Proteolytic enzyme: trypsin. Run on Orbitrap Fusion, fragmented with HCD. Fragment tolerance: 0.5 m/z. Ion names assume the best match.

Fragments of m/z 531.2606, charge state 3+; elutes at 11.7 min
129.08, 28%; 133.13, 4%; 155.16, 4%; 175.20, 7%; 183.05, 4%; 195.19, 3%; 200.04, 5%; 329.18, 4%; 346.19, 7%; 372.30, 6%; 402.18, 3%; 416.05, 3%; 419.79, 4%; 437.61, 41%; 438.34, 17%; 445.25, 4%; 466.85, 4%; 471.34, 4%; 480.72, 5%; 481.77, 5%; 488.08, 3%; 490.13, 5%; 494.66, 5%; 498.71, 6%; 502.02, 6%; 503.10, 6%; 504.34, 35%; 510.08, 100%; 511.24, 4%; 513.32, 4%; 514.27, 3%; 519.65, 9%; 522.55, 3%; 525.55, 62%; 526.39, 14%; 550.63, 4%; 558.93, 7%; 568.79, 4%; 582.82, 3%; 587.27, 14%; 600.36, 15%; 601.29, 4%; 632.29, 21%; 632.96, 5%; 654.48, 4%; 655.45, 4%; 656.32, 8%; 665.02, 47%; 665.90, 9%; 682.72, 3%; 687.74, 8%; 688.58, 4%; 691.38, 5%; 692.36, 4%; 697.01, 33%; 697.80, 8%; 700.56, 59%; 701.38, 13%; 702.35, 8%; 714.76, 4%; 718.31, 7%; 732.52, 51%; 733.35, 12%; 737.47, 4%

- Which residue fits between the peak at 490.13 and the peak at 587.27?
  Gap 97.14: proline (P), residue mass 97.05.

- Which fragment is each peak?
  y1+ 175.20 | y3+ 346.19 | y5+ 490.13 | y6+ 587.27 | y8++ 437.61 | y11++ 632.29 | y12++ 697.01 | y13++ 732.52 | b2+ 200.04 | b6+ 718.31 | b13-H2O++ 700.56 | p-H2O+++ 525.55

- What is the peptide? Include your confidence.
  KAEM[Oxidation]IEMRPSGGNR
Confidence: 0.95
Runners-up: n/a

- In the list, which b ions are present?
  b2 and b6.

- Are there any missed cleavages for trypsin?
  Cleavage was missed after K1, for a total of 1.

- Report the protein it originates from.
  Large ribosomal subunit assembly factor BipA (typA, A0A1S1P7R4), residues 423 to 436.

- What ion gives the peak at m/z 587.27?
  The ion observed at m/z 587.27 is y6+. It represents the last 6 residues (PSGGNR), charge 1+.